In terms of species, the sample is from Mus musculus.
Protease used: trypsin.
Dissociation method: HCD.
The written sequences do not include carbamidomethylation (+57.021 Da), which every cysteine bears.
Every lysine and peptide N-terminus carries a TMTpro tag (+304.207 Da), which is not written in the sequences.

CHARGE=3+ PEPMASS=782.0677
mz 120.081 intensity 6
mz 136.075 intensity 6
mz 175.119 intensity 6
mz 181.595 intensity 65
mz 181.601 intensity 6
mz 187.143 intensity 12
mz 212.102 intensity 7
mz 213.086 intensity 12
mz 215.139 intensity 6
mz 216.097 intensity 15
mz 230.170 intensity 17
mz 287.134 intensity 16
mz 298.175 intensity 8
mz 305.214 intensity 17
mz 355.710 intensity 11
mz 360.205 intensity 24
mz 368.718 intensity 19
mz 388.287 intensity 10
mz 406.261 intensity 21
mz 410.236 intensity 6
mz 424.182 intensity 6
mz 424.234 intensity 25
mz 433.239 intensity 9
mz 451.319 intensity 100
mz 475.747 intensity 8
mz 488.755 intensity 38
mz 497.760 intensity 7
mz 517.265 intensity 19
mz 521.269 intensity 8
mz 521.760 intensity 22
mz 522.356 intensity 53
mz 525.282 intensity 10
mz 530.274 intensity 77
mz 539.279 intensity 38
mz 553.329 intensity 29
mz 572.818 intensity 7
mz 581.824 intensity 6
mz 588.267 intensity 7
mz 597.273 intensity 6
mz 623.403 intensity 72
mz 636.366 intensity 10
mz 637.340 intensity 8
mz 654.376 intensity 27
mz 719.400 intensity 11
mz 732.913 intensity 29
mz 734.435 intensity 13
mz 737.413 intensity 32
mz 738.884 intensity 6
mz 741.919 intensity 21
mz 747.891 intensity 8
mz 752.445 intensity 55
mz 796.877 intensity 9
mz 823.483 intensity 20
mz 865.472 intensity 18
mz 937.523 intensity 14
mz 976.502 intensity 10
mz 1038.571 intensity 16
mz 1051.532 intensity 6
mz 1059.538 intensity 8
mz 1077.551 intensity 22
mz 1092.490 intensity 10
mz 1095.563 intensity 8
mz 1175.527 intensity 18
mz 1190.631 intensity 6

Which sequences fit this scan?
TFTT[+79.9663]QETITNAETAK
Est. probability: 98%

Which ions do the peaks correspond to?
451.319 y1 | 623.403 y3 | 752.445 y4 | 522.356 y2 | 737.413 b4-H3PO4 | 553.329 b2 | 654.376 b3 | 406.261 b1 | 823.483 y5 | 865.472 b5-H3PO4 | 1175.527 b7-H2O | 305.214 whole tag | 287.134 internal-TNA | 1038.571 y7 | 216.097 internal-TN | 937.523 y6 | 734.435 y4-H2O | 187.143 internal-TI-CO | 636.366 b3-H2O | 1092.490 b6 | 1095.563 b7-H3PO4 | 215.139 internal-TI | 120.081 imm. F

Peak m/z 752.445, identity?
The peak at m/z 752.445 is y4: the last 4 residues (ETAK), charge 1+.

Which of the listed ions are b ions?
b1, b2, b3 and b6.